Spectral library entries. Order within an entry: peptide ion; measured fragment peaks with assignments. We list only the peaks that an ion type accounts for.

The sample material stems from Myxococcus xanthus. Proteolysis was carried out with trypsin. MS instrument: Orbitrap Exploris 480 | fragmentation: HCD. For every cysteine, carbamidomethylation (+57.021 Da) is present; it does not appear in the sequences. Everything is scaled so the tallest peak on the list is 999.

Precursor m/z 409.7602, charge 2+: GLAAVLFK
[261.160, 25] "int(LF)"
[276.171, 70] "y2-H2O"
[284.198, 83] "int(AVL)"
[294.182, 344] "y2"
[313.189, 27] "b4"
[355.234, 143] "int(LAAV)"
[400.755, 25] "prec-H2O^2+"
[407.266, 211] "y3"
[431.263, 24] "int(AVLF)"
[506.333, 204] "y4"
[577.370, 314] "y5"
[648.408, 999] "y6"
Certainty: very high, 99%

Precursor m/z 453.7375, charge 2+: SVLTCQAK
[329.181, 54] "y3-NH3"
[360.690, 97] "y6^2+"
[401.239, 100] "b4"
[444.730, 65] "prec-H2O^2+"
[506.239, 218] "y4"
[561.272, 110] "b5"
[607.287, 472] "y5"
[702.355, 90] "y6-H2O"
[720.371, 999] "y6"
Certainty: high, 95%

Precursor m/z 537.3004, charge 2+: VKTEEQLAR
[329.219, 38] "b3"
[478.760, 43] "y8-H2O^2+"
[479.256, 53] "y8-NH3^2+"
[487.303, 65] "y4"
[487.766, 314] "y8^2+"
[528.297, 155] "prec-H2O^2+"
[616.343, 87] "y5"
[745.384, 175] "y6"
[828.422, 121] "y7-H2O"
[846.430, 999] "y7"
[974.529, 38] "y8"
Certainty: very high, 99%

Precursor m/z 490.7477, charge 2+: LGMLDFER
[263.103, 15] "int(DF)"
[284.140, 75] "b3-H2O"
[287.136, 21] "y2-NH3"
[302.153, 135] "b3"
[304.164, 30] "y2"
[340.175, 16] "y5^2+"
[405.694, 37] "y6^2+"
[417.180, 14] "int(GMLD)"
[434.208, 23] "y7^2+"
[451.230, 286] "y3"
[549.231, 17] "y4-NH3"
[566.257, 576] "y4"
[679.341, 683] "y5"
[810.382, 333] "y6"
[850.372, 20] "y7-NH3"
[867.403, 999] "y7"
Certainty: very high, 99%